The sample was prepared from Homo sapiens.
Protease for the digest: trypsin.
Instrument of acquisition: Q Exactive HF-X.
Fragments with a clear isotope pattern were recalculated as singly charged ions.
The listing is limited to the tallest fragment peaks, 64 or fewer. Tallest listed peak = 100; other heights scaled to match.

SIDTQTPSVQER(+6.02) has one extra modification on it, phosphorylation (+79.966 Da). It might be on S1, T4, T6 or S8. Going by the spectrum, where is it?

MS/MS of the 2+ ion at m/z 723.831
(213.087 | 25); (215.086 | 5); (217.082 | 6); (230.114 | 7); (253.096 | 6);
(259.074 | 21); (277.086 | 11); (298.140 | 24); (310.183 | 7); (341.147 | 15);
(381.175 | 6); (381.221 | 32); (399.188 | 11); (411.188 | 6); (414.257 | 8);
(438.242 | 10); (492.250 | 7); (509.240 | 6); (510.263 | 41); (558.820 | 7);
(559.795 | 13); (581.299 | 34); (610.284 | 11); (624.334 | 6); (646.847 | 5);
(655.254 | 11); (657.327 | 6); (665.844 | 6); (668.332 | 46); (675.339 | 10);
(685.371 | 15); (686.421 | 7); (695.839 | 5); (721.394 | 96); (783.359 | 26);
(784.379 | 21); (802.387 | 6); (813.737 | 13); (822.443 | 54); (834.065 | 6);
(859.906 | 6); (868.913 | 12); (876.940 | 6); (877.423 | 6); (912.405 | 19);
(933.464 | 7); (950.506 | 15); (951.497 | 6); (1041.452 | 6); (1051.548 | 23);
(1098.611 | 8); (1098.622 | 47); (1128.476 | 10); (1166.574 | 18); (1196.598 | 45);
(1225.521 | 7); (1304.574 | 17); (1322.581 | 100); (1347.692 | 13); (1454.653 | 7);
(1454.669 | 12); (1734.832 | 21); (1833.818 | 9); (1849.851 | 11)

The modified residue is S1: S(+79.97)IDTQTPSVQER(+6.02). The assignment to S1 agrees with y9 at 1051.548 and y10 at 1166.574, while the assignment to T4 does not. Checked against y7 at 822.443, y9 at 1051.548 and y10 at 1166.574: S1 fits, no fit for T6. The ion evidence from y6 at 721.394, y7 at 822.443 and y9 at 1051.548 matches a modified S1 and not a modification on S8.

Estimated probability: 99%
Fragment assignments:
m/z 310.183: y2
m/z 438.242: y3
m/z 721.394: y6
m/z 822.443: y7
m/z 950.506: y8
m/z 1051.548: y9
m/z 1166.574: y10
m/z 298.140: b3-H3PO4
m/z 399.188: b4-H3PO4
m/z 253.096: a2